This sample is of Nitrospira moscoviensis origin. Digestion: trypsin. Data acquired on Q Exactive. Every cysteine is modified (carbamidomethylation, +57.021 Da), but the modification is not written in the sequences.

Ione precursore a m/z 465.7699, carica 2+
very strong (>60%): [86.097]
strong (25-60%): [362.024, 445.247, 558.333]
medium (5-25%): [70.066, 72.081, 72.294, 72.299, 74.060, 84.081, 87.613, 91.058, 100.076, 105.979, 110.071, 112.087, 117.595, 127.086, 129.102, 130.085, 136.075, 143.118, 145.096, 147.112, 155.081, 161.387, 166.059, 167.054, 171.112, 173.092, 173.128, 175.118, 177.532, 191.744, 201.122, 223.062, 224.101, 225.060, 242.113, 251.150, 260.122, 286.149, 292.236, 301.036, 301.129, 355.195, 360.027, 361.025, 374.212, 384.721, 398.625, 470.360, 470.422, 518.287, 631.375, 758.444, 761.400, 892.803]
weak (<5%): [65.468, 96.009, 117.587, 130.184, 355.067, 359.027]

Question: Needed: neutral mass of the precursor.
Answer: Subtract 1.00728 from the m/z and multiply the result by 2: 929.525 Da.

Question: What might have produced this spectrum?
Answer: ATSILAAGAR
Est. probability: 0.99

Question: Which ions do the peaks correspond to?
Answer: 86.097 L/I immonium; 558.333 y6; 445.247 y5; 175.118 y1; 145.096 a2; 758.444 y8; 242.113 b3-H2O; 173.092 b2; 74.060 T immonium; 155.081 b2-H2O; 374.212 y4; 112.087 R-NH3 immonium; 286.149 y3-NH3; 355.195 b4-H2O; 260.122 b3

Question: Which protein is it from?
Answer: Uncharacterized protein (NITMOv2_4623, A0A0K2GJG6), residues 190 to 199.

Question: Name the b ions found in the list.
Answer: b2 and b3.

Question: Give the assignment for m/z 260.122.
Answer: That peak, m/z 260.122, is b3: the first 3 residues (ATS), charge 1+.

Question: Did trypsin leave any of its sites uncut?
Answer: No site was missed.